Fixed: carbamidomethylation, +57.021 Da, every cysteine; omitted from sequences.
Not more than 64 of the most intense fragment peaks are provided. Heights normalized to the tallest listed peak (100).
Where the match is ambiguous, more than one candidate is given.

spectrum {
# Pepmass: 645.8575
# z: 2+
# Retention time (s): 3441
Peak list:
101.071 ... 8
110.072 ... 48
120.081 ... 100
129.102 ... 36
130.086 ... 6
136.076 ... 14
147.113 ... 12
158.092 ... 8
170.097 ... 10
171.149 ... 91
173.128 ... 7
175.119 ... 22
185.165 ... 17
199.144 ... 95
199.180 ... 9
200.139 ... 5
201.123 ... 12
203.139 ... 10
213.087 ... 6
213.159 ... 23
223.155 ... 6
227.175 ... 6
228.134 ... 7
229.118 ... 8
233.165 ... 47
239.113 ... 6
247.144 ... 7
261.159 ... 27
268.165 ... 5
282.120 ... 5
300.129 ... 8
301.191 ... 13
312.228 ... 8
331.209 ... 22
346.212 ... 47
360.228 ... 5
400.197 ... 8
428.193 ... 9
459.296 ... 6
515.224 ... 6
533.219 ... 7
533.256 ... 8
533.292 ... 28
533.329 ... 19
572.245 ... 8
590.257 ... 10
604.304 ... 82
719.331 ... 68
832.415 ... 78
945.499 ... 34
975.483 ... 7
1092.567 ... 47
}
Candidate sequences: {"VVFLIDGSEGVR": "confident, 99%"}
Elemental formula: C58H95N15O18; Mass error: +1.9 ppm; Bond coverage: 7 of 11; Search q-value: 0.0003; Species: Equus caballus; Precursor neutral mass: 1289.700 Da; Cleavage: one end was not made by the enzyme
Identified fragments:
120.081 imm. F
158.092 y1-NH3
171.149 a2
175.119 y1
199.144 b2
199.180 internal LI-CO
201.123 internal ID-CO
227.175 internal LI
229.118 internal ID
233.165 internal FL-CO
247.144 internal VF
261.159 internal FL
331.209 y3
346.212 b3
360.228 internal VFL
459.296 b4
604.304 y6
719.331 y7
832.415 y8
945.499 y9
1092.567 y10

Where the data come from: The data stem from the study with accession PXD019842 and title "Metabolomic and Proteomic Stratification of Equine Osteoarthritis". Taxonomy: Equus caballus. Experimental condition: material: synovial fluid; extract: ProteoMiner depleted. Proteolysis: trypsin. MS used: Q Exactive.